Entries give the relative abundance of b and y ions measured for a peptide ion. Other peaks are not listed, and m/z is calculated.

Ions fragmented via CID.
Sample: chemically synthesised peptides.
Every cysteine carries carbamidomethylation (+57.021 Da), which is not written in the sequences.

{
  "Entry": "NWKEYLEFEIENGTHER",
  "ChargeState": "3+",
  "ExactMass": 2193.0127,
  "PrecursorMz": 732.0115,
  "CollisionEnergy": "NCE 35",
  "mzs": [215.116, 221.114, 271.638, 279.637, 300.148, 301.130, 304.162, 357.170, 361.169, 417.711, 421.691, 429.224, 441.220, 478.233, 482.232, 542.268, 555.766, 558.267, 599.290, 616.289, 620.288, 676.830, 680.810, 713.333, 721.330, 737.352, 741.351, 798.372, 818.884, 834.414, 842.375, 877.407, 883.405, 945.936, 947.453, 955.459, 963.457, 1010.458, 1040.492, 1084.502, 1110.526, 1231.570, 1239.568, 1352.652, 1360.613, 1473.697, 1481.695, 1636.760, 1753.807],
  "intensities": [2, 12, 3, 1, 26, 79, 47, 68, 6, 4, 34, 30, 96, 115, 21, 96, 30, 69, 223, 140, 105, 42, 142, 318, 102, 11, 2, 12, 307, 75, 384, 23, 681, 59, 1000, 167, 118, 106, 28, 81, 69, 38, 120, 21, 12, 1, 18, 4, 3],
  "ion": ["b3++", "y3++", "y4++", "b4++", "y5++", "b2", "y2", "y6++", "b5++", "b6++", "y7++", "b3", "y3", "y8++", "b7++", "y4", "b8++", "b4", "y5", "y10++", "b9++", "b10++", "y11++", "y6", "b5", "y12++", "b11++", "b12++", "y13++", "b6", "y7", "b14++", "y14++", "b15++", "y15++", "y8", "b7", "b16++", "y16++", "y9", "b8", "y10", "b9", "b10", "y11", "y12", "b11", "y13", "b14"]
}

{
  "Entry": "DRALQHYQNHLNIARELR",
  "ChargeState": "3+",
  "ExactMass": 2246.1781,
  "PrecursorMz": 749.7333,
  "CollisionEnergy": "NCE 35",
  "mzs": [272.135, 288.203, 343.172, 361.191, 379.238, 417.246, 436.259, 442.722, 456.257, 492.801, 506.752, 561.331, 563.773, 573.347, 584.315, 618.352, 632.302, 644.384, 682.381, 688.845, 721.374, 745.866, 757.468, 763.913, 802.408, 832.442, 837.927, 871.511, 884.437, 896.472, 915.977, 953.014, 980.498, 984.595, 988.532, 1012.496, 1037.041, 1066.583, 1121.654, 1126.539, 1235.697, 1263.598, 1363.755, 1376.682, 1490.725, 1603.809, 1674.846],
  "intensities": [17, 276, 7, 13, 9, 17, 9, 18, 15, 23, 14, 48, 35, 10, 59, 101, 86, 26, 52, 62, 72, 3, 7, 36, 44, 143, 36, 31, 44, 89, 75, 108, 1000, 20, 304, 23, 241, 2, 5, 45, 2, 8, 1, 11, 3, 1, 2],
  "ion": ["b2", "y2", "b3", "b6++", "y6++", "y3", "y7++", "b7++", "b4", "y8++", "b8++", "y9++", "b9++", "y4", "b5", "y10++", "b10++", "y5", "y11++", "b11++", "b6", "b12++", "y6", "y12++", "b13++", "y13++", "b14++", "y7", "b7", "y14++", "b15++", "y15++", "b16++", "y8", "y16++", "b8", "b17++", "y17++", "y9", "b9", "y10", "b10", "y11", "b11", "b12", "b13", "b14"]
}

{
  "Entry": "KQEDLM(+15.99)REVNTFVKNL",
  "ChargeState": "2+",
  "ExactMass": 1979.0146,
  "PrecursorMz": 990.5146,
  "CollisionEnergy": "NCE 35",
  "mzs": [374.240, 386.203, 473.308, 501.230, 523.750, 532.293, 573.285, 610.343, 614.314, 620.377, 630.306, 680.830, 683.861, 721.424, 740.403, 754.364, 761.350, 803.898, 835.467, 862.438, 867.946, 917.451, 924.967, 926.467, 934.536, 1046.494, 1063.578, 1145.562, 1219.679, 1259.605, 1360.653, 1366.715, 1479.799, 1507.721, 1594.826, 1606.789, 1723.868, 1734.884, 1851.927],
  "intensities": [210, 33, 95, 226, 9, 11, 29, 11, 57, 96, 35, 71, 36, 109, 142, 367, 125, 1000, 437, 98, 623, 215, 650, 577, 253, 88, 51, 236, 55, 137, 85, 32, 271, 206, 58, 412, 29, 10, 2],
  "ion": ["y3", "b3", "y4", "b4", "b8++", "y9++", "b9++", "y10++", "b5", "y5", "b10++", "b11++", "y11++", "y6", "y12++", "b12++", "b6", "b13++", "y7", "y14++", "b14++", "b7", "b15++", "y15++", "y8", "b8", "y9", "b9", "y10", "b10", "b11", "y11", "y12", "b12", "y13", "b13", "y14", "b14", "y15"]
}

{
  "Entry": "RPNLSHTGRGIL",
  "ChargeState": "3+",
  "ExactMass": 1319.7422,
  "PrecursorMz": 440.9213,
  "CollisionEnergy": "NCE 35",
  "mzs": [132.102, 184.606, 241.148, 245.186, 254.161, 284.664, 353.193, 368.204, 377.222, 403.717, 420.738, 432.228, 458.309, 477.280, 481.288, 510.278, 515.330, 534.301, 538.789, 568.320, 582.828, 595.331, 616.378, 705.379, 753.437, 806.427, 840.469, 1067.596, 1164.648],
  "intensities": [17, 7, 15, 6, 58, 44, 655, 449, 463, 603, 305, 435, 32, 7, 239, 30, 456, 29, 134, 628, 125, 664, 1000, 52, 123, 4, 20, 5, 1],
  "ion": ["y1", "b3++", "b4++", "y2", "b2", "b5++", "b6++", "b3", "y7++", "b7++", "y8++", "b8++", "y4", "y9++", "b4", "b9++", "y5", "y10++", "b10++", "b5", "y11++", "b11++", "y6", "b6", "y7", "b7", "y8", "y10", "y11"]
}

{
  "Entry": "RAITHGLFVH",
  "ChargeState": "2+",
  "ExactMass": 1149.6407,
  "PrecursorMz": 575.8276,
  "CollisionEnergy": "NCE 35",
  "mzs": [228.146, 255.145, 290.172, 318.682, 341.230, 355.193, 375.224, 402.214, 405.716, 442.277, 448.759, 462.259, 497.777, 498.293, 515.298, 579.336, 636.358, 709.378, 749.442, 810.426, 896.510, 923.510, 994.547, 995.578],
  "intensities": [5, 95, 19, 101, 33, 7, 205, 91, 2, 36, 585, 9, 8, 150, 19, 19, 43, 35, 180, 32, 239, 9, 28, 1000],
  "ion": ["b2", "y2", "b5++", "b6++", "b3", "y6++", "b7++", "y3", "y7++", "b4", "b8++", "y8++", "y9++", "b9++", "y4", "b5", "b6", "y6", "b7", "y7", "b8", "y8", "y9", "b9"]
}

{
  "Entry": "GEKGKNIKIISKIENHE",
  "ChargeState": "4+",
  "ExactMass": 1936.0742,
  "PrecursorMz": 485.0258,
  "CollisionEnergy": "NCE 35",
  "mzs": [143.063, 148.060, 158.087, 167.432, 187.071, 200.085, 243.141, 257.133, 264.606, 285.119, 285.840, 286.143, 307.666, 315.166, 321.148, 361.229, 364.208, 372.188, 385.196, 390.240, 399.162, 404.231, 428.256, 428.712, 432.938, 470.633, 479.940, 500.283, 522.638, 528.205, 541.646, 541.796, 551.661, 584.344, 584.856, 597.348, 605.843, 614.326, 627.358, 641.289, 648.904, 662.385, 705.446, 719.407, 727.410, 769.384, 783.454, 811.965, 855.505, 856.416, 895.518, 940.534, 968.589, 969.500, 1081.673, 1082.584, 1168.705, 1210.679],
  "intensities": [5, 113, 3, 5, 82, 28, 48, 20, 3, 71, 16, 16, 37, 28, 229, 35, 87, 12, 91, 34, 184, 128, 347, 260, 208, 329, 3, 86, 64, 326, 1000, 1000, 91, 926, 926, 598, 445, 111, 49, 340, 627, 140, 32, 46, 132, 51, 34, 53, 29, 118, 6, 1, 14, 23, 36, 25, 7, 2],
  "ion": ["y2++", "y1", "b3++", "b5+++", "b2", "y3++", "b7+++", "y6+++", "y4++", "y2", "b8+++", "y7+++", "b6++", "b3", "y5++", "b10+++", "b7++", "b4", "y6++", "b11+++", "y3", "y10+++", "b8++", "y7++", "b12+++", "b13+++", "y12+++", "b5", "y13+++", "y4", "y14+++", "y9++", "b15+++", "y15+++", "b11++", "b16+++", "y10++", "b6", "y16+++", "y5", "b12++", "y11++", "b13++", "y12++", "b7", "y6", "y13++", "y14++", "b8", "y7", "b16++", "y16++", "b9", "y8", "b10", "y9", "b11", "y10"]
}

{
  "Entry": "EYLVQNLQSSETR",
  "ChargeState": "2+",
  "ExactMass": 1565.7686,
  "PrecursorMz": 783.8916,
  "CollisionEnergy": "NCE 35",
  "mzs": [276.167, 293.113, 354.170, 405.209, 406.197, 492.241, 505.266, 531.762, 579.273, 581.297, 633.324, 637.839, 707.332, 719.370, 747.367, 820.416, 860.451, 934.459, 988.510, 1062.517, 1075.542, 1161.586, 1162.574, 1274.670, 1291.616, 1437.733],
  "intensities": [46, 55, 14, 103, 134, 120, 180, 43, 443, 95, 86, 122, 334, 133, 196, 224, 104, 427, 144, 1000, 54, 327, 128, 69, 45, 4],
  "ion": ["y2", "b2", "y6++", "y3", "b3", "y4", "b4", "y9++", "y5", "y10++", "b5", "y11++", "y6", "y12++", "b6", "y7", "b7", "y8", "b8", "y9", "b9", "y10", "b10", "y11", "b11", "y12"]
}

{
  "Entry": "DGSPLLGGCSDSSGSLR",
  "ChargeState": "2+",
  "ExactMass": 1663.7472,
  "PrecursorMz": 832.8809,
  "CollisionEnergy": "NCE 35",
  "mzs": [260.088, 288.203, 357.140, 375.235, 404.693, 432.257, 470.225, 484.709, 513.219, 519.289, 541.730, 583.309, 598.272, 606.321, 640.330, 654.814, 697.352, 703.341, 721.348, 746.857, 775.367, 808.380, 857.382, 944.414, 968.410, 1025.432, 1059.441, 1082.453, 1146.473, 1195.537, 1233.505, 1290.527, 1308.621, 1377.559, 1405.674, 1490.643, 1492.706],
  "intensities": [3, 8, 5, 9, 1, 29, 57, 2, 1, 37, 2, 174, 19, 69, 51, 4, 27, 1000, 38, 85, 20, 98, 27, 16, 88, 210, 38, 864, 21, 242, 17, 12, 18, 12, 27, 22, 1],
  "ion": ["b3", "y2", "b4", "y3", "y8++", "y4", "b5", "y9++", "y10++", "y5", "y11++", "b6", "y12++", "y6", "b7", "y13++", "b8", "y14++", "y7", "y15++", "y16++", "y8", "b9", "b10", "y9", "y10", "b11", "y11", "b12", "y12", "b13", "b14", "y13", "b15", "y14", "b16", "y15"]
}

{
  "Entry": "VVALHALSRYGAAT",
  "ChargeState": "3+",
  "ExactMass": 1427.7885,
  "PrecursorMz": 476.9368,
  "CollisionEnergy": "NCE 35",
  "mzs": [191.103, 199.144, 260.666, 262.140, 270.181, 296.184, 319.161, 352.726, 363.182, 383.265, 396.242, 455.243, 482.225, 523.773, 555.825, 580.315, 584.335, 591.361, 615.833, 619.854, 638.326, 655.372, 665.367, 704.445, 725.358, 791.477, 838.442, 909.479, 947.578, 1046.538, 1238.700],
  "intensities": [10, 139, 2, 2, 9, 6, 5, 8, 12, 9, 4, 27, 5, 34, 16, 48, 53, 6, 1000, 164, 5, 609, 138, 9, 30, 1, 9, 10, 1, 1, 1],
  "ion": ["y2", "b2", "b5++", "y3", "b3", "b6++", "y4", "b7++", "y7++", "b4", "b8++", "y9++", "y5", "y10++", "b10++", "y11++", "b11++", "b6", "y12++", "b12++", "y6", "b13++", "y13++", "b7", "y7", "b8", "y8", "y9", "b9", "y10", "b12"]
}

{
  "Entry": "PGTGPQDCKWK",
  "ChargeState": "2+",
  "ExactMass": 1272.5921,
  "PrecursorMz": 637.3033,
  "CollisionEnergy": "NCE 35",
  "mzs": [256.129, 313.151, 333.192, 410.203, 461.287, 471.211, 481.232, 509.742, 538.262, 560.266, 564.251, 588.777, 621.318, 653.289, 736.345, 813.320, 864.403, 941.415, 961.456, 1018.477, 1119.525, 1127.494, 1176.547],
  "intensities": [117, 99, 360, 42, 298, 92, 203, 165, 222, 738, 536, 660, 1000, 720, 232, 705, 62, 675, 319, 284, 51, 337, 77],
  "ion": ["b3", "b4", "y2", "b5", "y3", "b9++", "y7++", "y8++", "b6", "y9++", "b10++", "y10++", "y4", "b7", "y5", "b8", "y6", "b9", "y7", "y8", "y9", "b10", "y10"]
}

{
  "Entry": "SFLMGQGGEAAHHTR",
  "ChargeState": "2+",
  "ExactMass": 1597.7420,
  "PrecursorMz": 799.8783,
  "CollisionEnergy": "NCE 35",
  "mzs": [235.108, 276.167, 348.192, 411.204, 413.226, 439.715, 468.226, 479.232, 532.255, 536.254, 550.284, 560.766, 621.322, 626.286, 662.299, 664.312, 682.828, 692.359, 721.334, 756.362, 778.355, 821.401, 878.423, 907.398, 935.444, 978.435, 1049.472, 1063.503, 1120.524, 1186.531, 1251.565, 1323.590, 1364.649, 1424.638],
  "intensities": [66, 131, 239, 7, 381, 7, 26, 47, 72, 53, 620, 242, 383, 411, 5, 50, 639, 518, 46, 68, 67, 127, 327, 61, 1000, 55, 99, 208, 853, 464, 295, 252, 44, 113],
  "ion": ["b2", "y2", "b3", "y7++", "y3", "y8++", "y9++", "b4", "y10++", "b5", "y4", "y11++", "y5", "y12++", "b13++", "b6", "y13++", "y6", "b7", "y14++", "b8", "y7", "y8", "b9", "y9", "b10", "b11", "y10", "y11", "b12", "y12", "b13", "y13", "b14"]
}